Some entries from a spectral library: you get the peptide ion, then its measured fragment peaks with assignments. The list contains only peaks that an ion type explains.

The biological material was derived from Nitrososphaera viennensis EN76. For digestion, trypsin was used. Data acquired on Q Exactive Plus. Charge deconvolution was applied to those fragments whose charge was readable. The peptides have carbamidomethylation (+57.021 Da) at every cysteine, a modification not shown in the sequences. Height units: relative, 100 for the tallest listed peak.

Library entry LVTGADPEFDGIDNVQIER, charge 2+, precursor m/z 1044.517
159.076	17	internal-TG
175.120	17	y1+
185.165	40	a2+
199.108	5	internal-PE-CO
201.123	5	internal-VT
213.160	36	b2+
227.102	23	internal-PE
230.114	27	internal-TGA
304.161	16	y2+
314.207	18	b3+
345.140	100	internal-TGAD
353.218	9	b4-H2O+
374.172	7	internal-PEF
417.247	10	y3+
442.267	8	b5+
489.198	15	internal-DPEF
539.282	11	b6-H2O+
545.303	24	y4+
557.295	13	b6+
644.372	4	y5+
758.415	28	y6+
766.370	22	y13++
873.440	37	y7+
986.527	4	y8+
1158.575	46	y10+
1305.645	39	y11+
1434.693	9	y12+
1646.773	49	y14+
1717.805	3	y15+
1774.826	7	y16+
1875.868	11	y17+
Confidence: firm, 99%